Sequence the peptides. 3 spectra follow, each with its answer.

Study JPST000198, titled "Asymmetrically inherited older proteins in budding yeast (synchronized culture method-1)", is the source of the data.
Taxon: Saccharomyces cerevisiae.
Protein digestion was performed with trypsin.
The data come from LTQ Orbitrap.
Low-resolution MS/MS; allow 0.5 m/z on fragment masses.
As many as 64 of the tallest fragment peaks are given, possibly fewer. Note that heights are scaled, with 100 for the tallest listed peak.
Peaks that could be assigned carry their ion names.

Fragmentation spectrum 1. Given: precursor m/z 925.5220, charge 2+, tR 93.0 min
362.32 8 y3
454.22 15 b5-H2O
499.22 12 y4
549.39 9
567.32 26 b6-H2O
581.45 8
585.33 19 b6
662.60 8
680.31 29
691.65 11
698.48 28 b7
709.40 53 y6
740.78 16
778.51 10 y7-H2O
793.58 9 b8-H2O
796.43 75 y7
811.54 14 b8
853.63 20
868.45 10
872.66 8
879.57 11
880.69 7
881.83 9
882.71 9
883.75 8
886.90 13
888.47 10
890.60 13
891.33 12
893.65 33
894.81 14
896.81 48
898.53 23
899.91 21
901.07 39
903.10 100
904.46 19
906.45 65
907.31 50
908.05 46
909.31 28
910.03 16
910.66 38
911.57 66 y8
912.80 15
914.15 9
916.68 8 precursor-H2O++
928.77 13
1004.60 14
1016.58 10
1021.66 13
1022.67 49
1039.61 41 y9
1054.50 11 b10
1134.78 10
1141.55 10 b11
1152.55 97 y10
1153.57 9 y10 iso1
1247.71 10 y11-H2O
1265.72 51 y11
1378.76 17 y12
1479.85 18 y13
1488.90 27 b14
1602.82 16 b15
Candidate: ISAVTLLIQDSPLHNTK (confidence 0.99)
Calculated monoisotopic mass: 1849.0309 Da
Taxon: Saccharomyces cerevisiae

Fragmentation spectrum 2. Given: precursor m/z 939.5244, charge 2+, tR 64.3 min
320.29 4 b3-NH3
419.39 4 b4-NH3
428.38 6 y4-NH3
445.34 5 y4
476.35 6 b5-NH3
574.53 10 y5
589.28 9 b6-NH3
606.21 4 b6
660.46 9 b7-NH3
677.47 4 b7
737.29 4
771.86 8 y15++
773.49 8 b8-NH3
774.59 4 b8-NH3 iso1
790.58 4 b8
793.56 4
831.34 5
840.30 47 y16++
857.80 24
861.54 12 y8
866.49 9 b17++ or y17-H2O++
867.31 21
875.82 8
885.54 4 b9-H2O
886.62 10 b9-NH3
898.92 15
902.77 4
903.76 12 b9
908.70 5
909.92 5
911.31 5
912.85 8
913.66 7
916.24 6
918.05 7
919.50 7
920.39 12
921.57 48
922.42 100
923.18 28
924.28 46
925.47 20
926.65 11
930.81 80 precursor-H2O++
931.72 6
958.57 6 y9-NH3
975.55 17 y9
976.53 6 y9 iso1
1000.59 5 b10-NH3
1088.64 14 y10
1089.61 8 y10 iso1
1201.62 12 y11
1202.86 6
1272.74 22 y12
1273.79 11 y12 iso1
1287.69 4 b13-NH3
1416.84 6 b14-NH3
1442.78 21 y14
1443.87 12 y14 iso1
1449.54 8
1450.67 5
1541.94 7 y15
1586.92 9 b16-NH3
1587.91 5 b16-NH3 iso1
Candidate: QAHVGIALLNGTEEGLKK (confidence 0.99)
Calculated monoisotopic mass: 1877.0371 Da
Taxon: Saccharomyces cerevisiae

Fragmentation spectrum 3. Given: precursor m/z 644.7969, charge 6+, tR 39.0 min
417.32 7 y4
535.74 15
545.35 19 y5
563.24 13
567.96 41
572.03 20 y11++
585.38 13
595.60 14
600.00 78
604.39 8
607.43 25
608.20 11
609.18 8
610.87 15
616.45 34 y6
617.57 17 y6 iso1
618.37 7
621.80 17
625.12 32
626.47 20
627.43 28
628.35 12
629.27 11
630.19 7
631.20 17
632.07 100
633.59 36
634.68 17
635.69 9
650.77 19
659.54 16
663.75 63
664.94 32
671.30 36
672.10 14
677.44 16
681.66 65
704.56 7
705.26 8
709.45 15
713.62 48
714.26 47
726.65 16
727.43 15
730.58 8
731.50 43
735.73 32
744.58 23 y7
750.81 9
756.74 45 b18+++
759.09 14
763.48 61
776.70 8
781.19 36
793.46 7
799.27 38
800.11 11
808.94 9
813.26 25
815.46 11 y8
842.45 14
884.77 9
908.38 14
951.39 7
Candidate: NHQYSSPDHHHHYNQQQQQQQAQAQAQAQAQAK (confidence 0.90)
Calculated monoisotopic mass: 3862.7406 Da
Taxon: Saccharomyces cerevisiae